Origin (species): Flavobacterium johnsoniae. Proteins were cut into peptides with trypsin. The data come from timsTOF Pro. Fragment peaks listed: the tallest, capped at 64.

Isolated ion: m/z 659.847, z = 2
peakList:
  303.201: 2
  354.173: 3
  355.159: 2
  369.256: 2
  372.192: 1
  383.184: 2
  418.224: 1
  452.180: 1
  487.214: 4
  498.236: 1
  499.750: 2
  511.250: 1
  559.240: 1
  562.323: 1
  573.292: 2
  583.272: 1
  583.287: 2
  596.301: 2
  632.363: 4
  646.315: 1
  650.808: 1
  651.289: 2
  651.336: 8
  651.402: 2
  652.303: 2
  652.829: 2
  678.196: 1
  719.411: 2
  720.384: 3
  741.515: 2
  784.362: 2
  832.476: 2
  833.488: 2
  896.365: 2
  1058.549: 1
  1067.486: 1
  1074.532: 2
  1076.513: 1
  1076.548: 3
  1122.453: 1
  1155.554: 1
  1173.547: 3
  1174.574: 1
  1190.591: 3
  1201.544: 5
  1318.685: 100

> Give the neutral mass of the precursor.
By the relation M = (m/z − 1.00728) × 2, M is 1317.679 Da.

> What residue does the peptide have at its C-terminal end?
Residue: lysine (K).

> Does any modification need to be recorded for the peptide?
No, none.

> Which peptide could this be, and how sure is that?
KNEDISTIDGVK
Estimated confidence: 99%
Close rivals: -

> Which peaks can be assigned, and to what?
303.20 (y3) | 354.17 (b3-H2O) | 355.16 (b3-NH3) | 372.19 (b3) | 418.22 (y4) | 487.21 (b4) | 499.75 (b9-H2O 2+) | 583.27 (b5-NH3) | 632.36 (y6) | 651.34 (precursor-NH3 2+) | 832.48 (y8) | 1058.55 (y10-H2O) | 1076.55 (y10) | 1155.55 (b11-NH3) | 1173.55 (y11-NH3) | 1190.59 (y11) | 1318.69 (precursor)

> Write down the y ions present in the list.
y3, y4, y6, y8, y10 and y11.